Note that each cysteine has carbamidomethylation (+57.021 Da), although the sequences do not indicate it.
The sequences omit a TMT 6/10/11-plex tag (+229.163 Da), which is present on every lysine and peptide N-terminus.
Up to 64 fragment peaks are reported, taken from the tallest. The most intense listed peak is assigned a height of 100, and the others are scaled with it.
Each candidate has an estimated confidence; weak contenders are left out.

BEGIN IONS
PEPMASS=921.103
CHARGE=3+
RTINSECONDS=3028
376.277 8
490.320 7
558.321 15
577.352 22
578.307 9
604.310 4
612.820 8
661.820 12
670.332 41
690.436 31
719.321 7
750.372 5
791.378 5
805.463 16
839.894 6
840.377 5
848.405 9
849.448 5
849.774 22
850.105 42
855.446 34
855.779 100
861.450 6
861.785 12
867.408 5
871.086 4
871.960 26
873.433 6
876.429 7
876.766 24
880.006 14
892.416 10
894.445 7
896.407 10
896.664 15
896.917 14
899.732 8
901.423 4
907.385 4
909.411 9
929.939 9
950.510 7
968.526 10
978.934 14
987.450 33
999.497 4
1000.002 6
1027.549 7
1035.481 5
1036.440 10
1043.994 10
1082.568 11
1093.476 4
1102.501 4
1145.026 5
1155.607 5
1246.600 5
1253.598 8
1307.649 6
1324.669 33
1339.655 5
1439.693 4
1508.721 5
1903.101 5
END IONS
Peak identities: 376.277 is y1; 490.320 is y2; 577.352 is y3; 690.436 is y4; 805.463 is y5; 968.526 is y6; 1082.568 is y7; 1324.669 is y9; 1439.693 is y10; 1102.501 is y16 2+; 558.321 is b3; 1027.549 is b7; 1155.607 is b8; 578.307 is b8 2+; 719.321 is b10 2+; 840.377 is b12 2+; 978.934 is b14 2+; 1036.440 is b15 2+; 950.510 is y6-H2O; 1307.649 is y9-NH3; 1508.721 is y11-H3PO4; 612.820 is b9-H3PO4 2+; 1339.655 is b10-H3PO4; 670.332 is b10-H3PO4 2+; 791.378 is b12-H3PO4 2+; 848.405 is b13-H3PO4 2+; 929.939 is b14-H3PO4 2+; 987.450 is b15-H3PO4 2+; 1043.994 is b16-H3PO4 2+
Suggested sequence: RGDNQNLQS(+79.97)DNQNYDISNK
P(correct): 99%
Modifications: phosphorylation on S9
Molecular formula: C104[13C]8H180N33[15N]2O44P
Calculated mass: 2760.2870 Da
Cleavages seen: 12 of 18
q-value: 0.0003
Species: Plasmodium falciparum
Stretches of unproven order: R1-D3, N4-L7, N11-Q12

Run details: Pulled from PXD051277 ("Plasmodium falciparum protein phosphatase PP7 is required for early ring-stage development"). The analysed material came from Plasmodium falciparum 3D7. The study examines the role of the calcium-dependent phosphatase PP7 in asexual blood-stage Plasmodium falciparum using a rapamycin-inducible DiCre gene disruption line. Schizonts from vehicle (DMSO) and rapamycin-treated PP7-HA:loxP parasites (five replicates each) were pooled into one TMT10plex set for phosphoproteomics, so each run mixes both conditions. Experimental condition: strain: 3D7 DiCre PP7-HA:loxP; material: schizonts (saponin-lysed parasite pellet); medium: RPMI 1640 with Albumax II in human erythrocytes; extract: SMOAC phosphopeptide enrichment, basic reversed-phase fractionation; tmt channels: vehicle (DMSO) vs rapamycin-induced PP7 disruption, 5 each; fraction: fraction 4. Digestion: trypsin. MS instrument: Orbitrap Eclipse | fragmentation: CID.